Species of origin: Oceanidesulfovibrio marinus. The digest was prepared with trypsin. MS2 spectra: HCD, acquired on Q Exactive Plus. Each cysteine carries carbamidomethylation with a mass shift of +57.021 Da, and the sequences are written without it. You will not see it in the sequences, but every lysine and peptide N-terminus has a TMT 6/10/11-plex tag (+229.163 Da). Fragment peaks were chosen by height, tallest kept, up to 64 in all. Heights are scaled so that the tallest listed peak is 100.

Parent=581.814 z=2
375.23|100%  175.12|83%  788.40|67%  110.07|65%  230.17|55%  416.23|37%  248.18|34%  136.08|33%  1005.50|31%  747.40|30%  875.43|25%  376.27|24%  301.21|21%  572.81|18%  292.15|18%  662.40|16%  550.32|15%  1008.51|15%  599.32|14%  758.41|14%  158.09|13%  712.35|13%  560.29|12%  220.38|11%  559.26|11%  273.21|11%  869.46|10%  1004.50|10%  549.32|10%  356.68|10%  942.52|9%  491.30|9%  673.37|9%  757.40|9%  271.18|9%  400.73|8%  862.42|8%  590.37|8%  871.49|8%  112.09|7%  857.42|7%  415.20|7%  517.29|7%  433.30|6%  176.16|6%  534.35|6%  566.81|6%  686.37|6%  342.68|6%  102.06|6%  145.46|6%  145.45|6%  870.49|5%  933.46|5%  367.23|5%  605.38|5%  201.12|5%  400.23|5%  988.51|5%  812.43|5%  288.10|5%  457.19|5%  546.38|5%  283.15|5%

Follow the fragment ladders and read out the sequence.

The precursor is at m/z 581.814, its charge is 2+, and its neutral mass is 1161.613 Da.

y ions, from the C-terminus, starting at water plus a proton (19.018):
y1 175.12: +156.10 = R
y3 375.23: +200.11 = a gap, perhaps L/I + S, or T + V
y ion 747.40: +372.17 = maybe W + W
y ion 862.42: +115.02 = D
From the end of the y ladder to the whole peptide (MH+): 300.20 = A with the terminal +229.16

The b-ion series, read from the N-terminus, with a start of 1.007 (one proton):
b1 301.21: +300.20 = A with the terminal +229.16
b2 416.23: +115.02 = D
b4 560.29: +144.06 = a gap, perhaps G + S
b5 673.37: +113.08 = L/I
b6 788.40: +115.03 = D
b7 875.43: +87.03 = S
b8 988.51: +113.08 = L/I
Final b -> MH+ less water: 156.10 = R

Partial sequence: AD<144.06>LDSLR. I and L are not distinguished.

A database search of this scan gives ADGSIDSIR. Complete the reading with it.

- GS: calculated 144.053, observed 144.06
The whole peptide comes to 1161.619 Da, against 1161.613 measured.

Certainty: 90%
Explained peaks:
175.12 y1 +R
375.23 y3 +SI
747.40 y7
862.42 y8 +D
301.21 b1 +A
416.23 b2 +D
560.29 b4 +GS
673.37 b5 +I
788.40 b6 +D
875.43 b7 +S
988.51 b8 +I
158.09 y1-NH3
271.18 y2-NH3
857.42 b7-H2O
273.21 a1
572.81 prec-H2O^2+
201.12 int(SI)
112.09 Imm-R-NH3
230.17 cleaved tag
Another precursor seems to contribute: AEGAQAIAHGATGK (3+), giving y1 376.27, y2 433.30, y3 534.35, y4 605.38, y5 662.40, b5 686.37, b6 757.40, b7 870.49